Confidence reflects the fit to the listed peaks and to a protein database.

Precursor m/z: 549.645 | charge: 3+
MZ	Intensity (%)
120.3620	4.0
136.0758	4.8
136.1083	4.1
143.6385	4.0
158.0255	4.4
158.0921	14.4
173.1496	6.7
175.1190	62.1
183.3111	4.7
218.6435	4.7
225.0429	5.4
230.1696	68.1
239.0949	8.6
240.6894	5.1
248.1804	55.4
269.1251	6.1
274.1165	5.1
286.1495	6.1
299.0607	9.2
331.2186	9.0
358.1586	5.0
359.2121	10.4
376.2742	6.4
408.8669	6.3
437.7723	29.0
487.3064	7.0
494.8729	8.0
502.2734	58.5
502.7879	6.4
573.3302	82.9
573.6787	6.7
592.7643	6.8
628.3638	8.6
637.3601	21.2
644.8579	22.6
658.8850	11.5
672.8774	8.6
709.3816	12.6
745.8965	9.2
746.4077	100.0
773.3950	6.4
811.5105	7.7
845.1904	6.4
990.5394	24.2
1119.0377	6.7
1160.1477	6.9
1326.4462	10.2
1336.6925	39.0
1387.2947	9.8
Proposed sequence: (tmt)-ESAK(tmt)VGDQAQR (confident)
Formula: C63[13C]8H121N19[15N]2O23; Bond coverage: 7 of 10; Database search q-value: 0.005; Observed mass: 1645.913 Da; Stretches of unproven order: S2-K4, G6-D7
Peak annotations:
y1-NH3 158.0921
y1 175.1190
whole tag 230.1696
y2-NH3 286.1495
a1 331.2186
b1 359.2121
b4++ 437.7723
b5++ 487.3064
y4 502.2734
b7++ 573.3302
b8++ 637.3601
y10++ 644.8579
b9++ 672.8774
y7 773.3950

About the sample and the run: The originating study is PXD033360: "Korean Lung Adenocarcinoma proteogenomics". Origin (species): Homo sapiens. Sample details: material: lung tissue; clinical group: never-smoker lung adenocarcinoma without EGFR or ALK alteration; extract: tryptic peptides, high-pH reversed-phase fraction, global proteome; fraction: 7. The sample was digested using trypsin. Run on Q Exactive, fragmented with HCD.